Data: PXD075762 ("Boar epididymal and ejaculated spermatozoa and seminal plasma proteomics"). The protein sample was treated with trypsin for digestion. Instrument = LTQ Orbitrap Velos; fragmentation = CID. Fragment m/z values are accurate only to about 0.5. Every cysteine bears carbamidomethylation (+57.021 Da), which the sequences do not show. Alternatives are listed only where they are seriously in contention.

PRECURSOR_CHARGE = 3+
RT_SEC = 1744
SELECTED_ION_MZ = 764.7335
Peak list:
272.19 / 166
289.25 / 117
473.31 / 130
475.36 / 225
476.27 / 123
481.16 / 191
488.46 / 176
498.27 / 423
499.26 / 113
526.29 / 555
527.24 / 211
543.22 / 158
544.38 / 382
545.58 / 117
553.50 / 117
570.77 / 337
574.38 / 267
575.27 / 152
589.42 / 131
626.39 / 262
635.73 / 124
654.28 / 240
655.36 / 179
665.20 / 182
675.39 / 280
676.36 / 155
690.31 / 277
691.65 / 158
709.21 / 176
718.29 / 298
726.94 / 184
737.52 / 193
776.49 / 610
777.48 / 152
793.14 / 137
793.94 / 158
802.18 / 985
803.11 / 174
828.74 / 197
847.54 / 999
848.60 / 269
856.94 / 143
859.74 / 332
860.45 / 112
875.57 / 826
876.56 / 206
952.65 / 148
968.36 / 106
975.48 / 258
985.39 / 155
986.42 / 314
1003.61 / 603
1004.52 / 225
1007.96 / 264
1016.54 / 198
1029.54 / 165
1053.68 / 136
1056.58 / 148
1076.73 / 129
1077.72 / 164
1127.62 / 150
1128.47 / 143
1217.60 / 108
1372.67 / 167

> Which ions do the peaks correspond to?
y5+ (475.36); y10++ (488.46); y6+ (574.38); y7+ (675.39); y7+ isotope (676.36); b6+ (690.31); y15++ (718.29); y8+ (776.49); y8+ isotope (777.48); y17-H2O++ (793.14); y17++ (802.18); y9+ (847.54); y9+ isotope (848.60); y18++ (859.74); y10+ (975.48); y11+ (1076.73)

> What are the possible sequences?
LM[+15.9949]EGKDPATTGVTKATTVGGVSR, 99%